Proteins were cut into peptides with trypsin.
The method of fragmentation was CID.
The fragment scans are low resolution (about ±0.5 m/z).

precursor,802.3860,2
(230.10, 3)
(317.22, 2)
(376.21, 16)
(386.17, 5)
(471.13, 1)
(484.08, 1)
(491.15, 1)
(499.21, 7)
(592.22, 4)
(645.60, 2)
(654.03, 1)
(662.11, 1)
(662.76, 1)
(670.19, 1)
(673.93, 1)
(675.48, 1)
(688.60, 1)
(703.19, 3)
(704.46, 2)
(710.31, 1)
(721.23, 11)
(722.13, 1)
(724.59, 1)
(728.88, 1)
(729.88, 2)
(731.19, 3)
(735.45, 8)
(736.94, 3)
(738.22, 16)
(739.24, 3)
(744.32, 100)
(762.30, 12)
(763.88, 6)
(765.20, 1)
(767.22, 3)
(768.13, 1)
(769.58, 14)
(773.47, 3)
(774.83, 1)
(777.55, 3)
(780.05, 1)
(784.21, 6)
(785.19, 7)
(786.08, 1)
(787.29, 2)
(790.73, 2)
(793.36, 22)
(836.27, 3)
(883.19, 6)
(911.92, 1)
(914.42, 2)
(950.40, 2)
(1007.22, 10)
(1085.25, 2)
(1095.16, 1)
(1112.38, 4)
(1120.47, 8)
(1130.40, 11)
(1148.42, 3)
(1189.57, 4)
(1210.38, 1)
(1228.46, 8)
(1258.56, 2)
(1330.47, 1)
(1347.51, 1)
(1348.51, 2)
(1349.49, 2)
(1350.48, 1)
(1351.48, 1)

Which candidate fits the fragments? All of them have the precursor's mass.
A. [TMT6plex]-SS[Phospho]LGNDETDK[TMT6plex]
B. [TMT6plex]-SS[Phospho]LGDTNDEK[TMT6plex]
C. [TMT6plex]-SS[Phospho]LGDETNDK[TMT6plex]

Candidate A.

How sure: 0.95
Annotation: 317.22 is b1, 376.21 is y1, 386.17 is b2-H3PO4, 499.21 is b3-H3PO4, 592.22 is y3, 670.19 is b5-H3PO4, 703.19 is y4-H2O, 721.23 is y4, 722.13 is y4 M+1, 785.19 is b6-H3PO4, 786.08 is b6-H3PO4 M+1, 793.36 is precursor-H2O 2+, 836.27 is y5, 883.19 is b6, 914.42 is b7-H3PO4, 1007.22 is y7, 1120.47 is y8, 1130.40 is b9-H3PO4, 1189.57 is y9-H3PO4, 1228.46 is b9